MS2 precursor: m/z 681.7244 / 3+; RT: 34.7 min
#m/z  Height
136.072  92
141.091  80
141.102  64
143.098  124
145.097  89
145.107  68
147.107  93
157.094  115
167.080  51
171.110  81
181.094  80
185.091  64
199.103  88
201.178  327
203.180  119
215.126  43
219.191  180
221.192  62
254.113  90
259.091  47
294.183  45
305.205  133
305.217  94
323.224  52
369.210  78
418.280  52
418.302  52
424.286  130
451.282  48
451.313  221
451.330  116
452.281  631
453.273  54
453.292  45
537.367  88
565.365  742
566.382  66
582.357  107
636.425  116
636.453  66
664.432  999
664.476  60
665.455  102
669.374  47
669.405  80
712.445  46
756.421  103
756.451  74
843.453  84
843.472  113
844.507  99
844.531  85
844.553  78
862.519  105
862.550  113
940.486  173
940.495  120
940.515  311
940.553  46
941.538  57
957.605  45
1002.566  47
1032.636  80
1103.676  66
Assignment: (+304.21)-FIVPTLGAPSSSMK(+304.21), 99%
Elemental formula: C79[13C]14H155N21[15N]2O25S
Calculated monoisotopic mass: 2042.1696 Da
Mass error: -8.9 ppm
Bond coverage: 9 of 13
Residues the ladder does not order: P4-G7
Ion assignments: {"167.08": "internal PS-H2O", "185.09": "internal PS", "369.21": "internal PTLG", "424.29": "a1", "451.31": "y1", "452.28": "b1", "537.37": "a2", "565.37": "b2", "582.36": "y2", "664.43": "b3", "756.42": "y4", "843.45": "y5", "957.61": "b6-H2O", "1032.64": "b7", "1103.68": "b8"}

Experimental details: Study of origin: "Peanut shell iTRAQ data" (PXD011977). Source species: Arachis hypogaea. Experimental condition: run type: fraction series; material: shell; extract: high-pH reversed-phase peptide fraction; itraq channels: mixed treatment conditions. Proteins were cut into peptides with trypsin. Instrument of acquisition: TripleTOF 5600.